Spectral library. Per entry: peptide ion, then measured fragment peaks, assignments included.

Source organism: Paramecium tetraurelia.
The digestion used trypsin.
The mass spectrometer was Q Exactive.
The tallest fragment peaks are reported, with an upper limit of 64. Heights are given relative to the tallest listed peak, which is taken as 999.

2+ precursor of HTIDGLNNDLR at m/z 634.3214
#1 104.055 [117]
#2 110.072 [999] = imm(H)
#3 122.082 [82]
#4 129.103 [582]
#5 130.081 [124]
#6 136.076 [199]
#7 147.113 [168]
#8 156.081 [61]
#9 159.023 [43]
#10 166.098 [89]
#11 175.115 [110]
#12 187.145 [55] = internal-TI-CO
#13 193.109 [37]
#14 194.098 [47]
#15 195.088 [130]
#16 201.105 [42]
#17 211.120 [93] = a2
#18 215.139 [63] = internal-TI
#19 221.104 [46] = b2-H2O
#20 239.114 [508] = b2
#21 247.095 [42]
#22 251.074 [183]
#23 253.094 [126]
#24 262.140 [154]
#25 288.202 [705] = y2
#26 289.024 [48]
#27 290.159 [76]
#28 292.165 [40]
#29 308.172 [50]
#30 310.172 [56]
#31 316.177 [42]
#32 333.020 [57]
#33 352.197 [37] = b3
#34 368.147 [56]
#35 377.174 [45]
#36 386.238 [56]
#37 391.724 [190]
#38 449.205 [124]
#39 449.674 [38]
#40 467.227 [89] = b4
#41 468.763 [57]
#42 512.701 [42]
#43 518.717 [193]
#44 576.030 [111]
#45 584.835 [42]
#46 603.304 [48]
#47 607.220 [161]
#48 616.803 [78]
#49 618.396 [76]
#50 625.318 [966] = p-H2O(2+)
#51 704.400 [37]
#52 735.310 [58]
#53 744.376 [38]
#54 772.469 [141]
#55 801.423 [453] = y7
#56 859.355 [50]
#57 916.449 [374] = y8
#58 962.435 [161] = b9-H2O
#59 980.447 [151] = b9
#60 1024.536 [47]
#61 1029.532 [671] = y9
#62 1112.562 [73] = y10-H2O
#63 1130.582 [493] = y10
#64 1140.566 [239]
Probability correct: 0.99